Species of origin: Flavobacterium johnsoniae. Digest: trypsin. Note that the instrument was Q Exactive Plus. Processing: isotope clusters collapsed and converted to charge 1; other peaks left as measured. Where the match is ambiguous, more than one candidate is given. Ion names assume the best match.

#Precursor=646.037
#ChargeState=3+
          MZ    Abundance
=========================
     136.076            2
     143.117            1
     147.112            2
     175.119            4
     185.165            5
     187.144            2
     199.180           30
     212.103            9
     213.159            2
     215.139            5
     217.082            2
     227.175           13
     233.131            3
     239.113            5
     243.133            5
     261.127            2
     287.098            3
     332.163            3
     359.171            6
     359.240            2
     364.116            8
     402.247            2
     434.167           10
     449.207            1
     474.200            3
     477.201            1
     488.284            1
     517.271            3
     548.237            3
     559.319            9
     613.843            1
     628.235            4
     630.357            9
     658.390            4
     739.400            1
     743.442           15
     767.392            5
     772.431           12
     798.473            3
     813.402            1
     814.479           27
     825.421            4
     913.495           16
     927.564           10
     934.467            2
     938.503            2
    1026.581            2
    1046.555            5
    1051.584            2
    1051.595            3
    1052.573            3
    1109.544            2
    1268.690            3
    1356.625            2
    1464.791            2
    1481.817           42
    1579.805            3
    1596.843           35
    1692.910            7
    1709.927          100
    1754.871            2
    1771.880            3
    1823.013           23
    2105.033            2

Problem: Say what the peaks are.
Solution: y1 175.119 | y3 359.240 | y4 488.284 | y5 559.319 | y6 658.390 | y7 772.431 | y12 1268.690 | y14 1481.817 | y15 1596.843 | y16 1709.927 | y17 1823.013 | b2 227.175 | b10 1051.595 | y14-17 1464.791 | y15-17 1579.805 | y16-17 1692.910 | a2 199.180

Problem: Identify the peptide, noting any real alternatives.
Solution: ILIDGRPSQAINVAEALR - firm, 99%

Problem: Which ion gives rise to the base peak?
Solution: Peak m/z 1709.927 -> y16: the last 16 residues (IDGRPSQAINVAEALR), charge 1+.

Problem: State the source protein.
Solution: Outer membrane receptor for ferrienterochelin and colicins (SAMN05444388_102341, A0A1M5J1B1), residues 181 to 198.

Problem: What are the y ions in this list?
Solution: y1, y3, y4, y5, y6, y7, y12, y14, y15, y16 and y17.